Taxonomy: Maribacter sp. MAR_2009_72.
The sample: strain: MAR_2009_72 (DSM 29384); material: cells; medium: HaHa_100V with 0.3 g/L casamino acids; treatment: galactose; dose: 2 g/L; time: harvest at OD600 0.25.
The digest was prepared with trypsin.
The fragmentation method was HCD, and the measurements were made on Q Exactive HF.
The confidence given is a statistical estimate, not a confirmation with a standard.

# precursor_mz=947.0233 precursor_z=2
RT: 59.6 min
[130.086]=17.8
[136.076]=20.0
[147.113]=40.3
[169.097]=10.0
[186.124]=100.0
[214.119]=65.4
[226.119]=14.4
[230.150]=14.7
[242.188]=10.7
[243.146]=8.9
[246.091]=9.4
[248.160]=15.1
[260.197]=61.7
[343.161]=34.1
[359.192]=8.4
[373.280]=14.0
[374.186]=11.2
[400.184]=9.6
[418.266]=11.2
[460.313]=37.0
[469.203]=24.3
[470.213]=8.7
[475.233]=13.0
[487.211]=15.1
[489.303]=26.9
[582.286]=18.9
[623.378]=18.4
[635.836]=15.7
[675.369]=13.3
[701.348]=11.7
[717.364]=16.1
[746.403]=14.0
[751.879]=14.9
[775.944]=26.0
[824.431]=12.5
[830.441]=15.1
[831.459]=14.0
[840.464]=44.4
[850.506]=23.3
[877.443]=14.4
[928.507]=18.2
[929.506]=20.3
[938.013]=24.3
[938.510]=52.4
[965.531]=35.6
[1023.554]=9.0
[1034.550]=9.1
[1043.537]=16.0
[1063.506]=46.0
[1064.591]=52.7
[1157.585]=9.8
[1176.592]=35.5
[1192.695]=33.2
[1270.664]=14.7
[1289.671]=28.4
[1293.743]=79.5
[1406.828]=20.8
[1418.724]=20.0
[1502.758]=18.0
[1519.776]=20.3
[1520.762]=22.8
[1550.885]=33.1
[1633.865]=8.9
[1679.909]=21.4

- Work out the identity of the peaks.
  147.11 [y1]; 260.20 [y2]; 373.28 [y3]; 460.31 [y4]; 623.38 [y5]; 850.51 [y7]; 965.53 [y8]; 1064.59 [y9]; 1192.70 [y10]; 1293.74 [y11]; 1406.83 [y12]; 1550.89 [y14]; 775.94 [y14(2+)]; 1679.91 [y15]; 840.46 [y15(2+)]; 214.12 [b2]; 343.16 [b3]; 400.18 [b4]; 487.21 [b5]; 701.35 [b7]; 928.51 [b9]; 1043.54 [b10]; 1157.59 [b11]; 1270.66 [b12]; 635.84 [b12(2+)]; 717.36 [b13(2+)]; 1520.76 [b14]; 130.09 [y1-17]; 242.19 [y2-18]; 831.46 [y15-18(2+)]; 469.20 [b5-18]; 582.29 [b6-18]; 1502.76 [b14-18]; 751.88 [b14-18(2+)]; 186.12 [a2]; 938.01 [precursor-18(2+)]; 938.51 [precursor-17(2+)]; 230.15 [internal TK]; 359.19 [internal GSIT]; 136.08 [imm(Y)]; 929.51 [b9 isotope]

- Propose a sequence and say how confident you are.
  NVEGSITKVDNLYSILK
Conf.: 0.99
Other possibilities: n/a

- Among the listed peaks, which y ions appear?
  y1, y2, y3, y4, y5, y7, y8, y9, y10, y11, y12, y14 and y15.

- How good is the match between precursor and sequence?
  Theory gives m/z 947.0200; the error is then +3.5 ppm.

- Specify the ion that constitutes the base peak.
  Peak at m/z 186.124, assigned a2: the first 2 residues (NV), charge 1+, minus CO.

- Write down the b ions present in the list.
  b2, b3, b4, b5, b7, b9, b10, b11, b12, b13 and b14.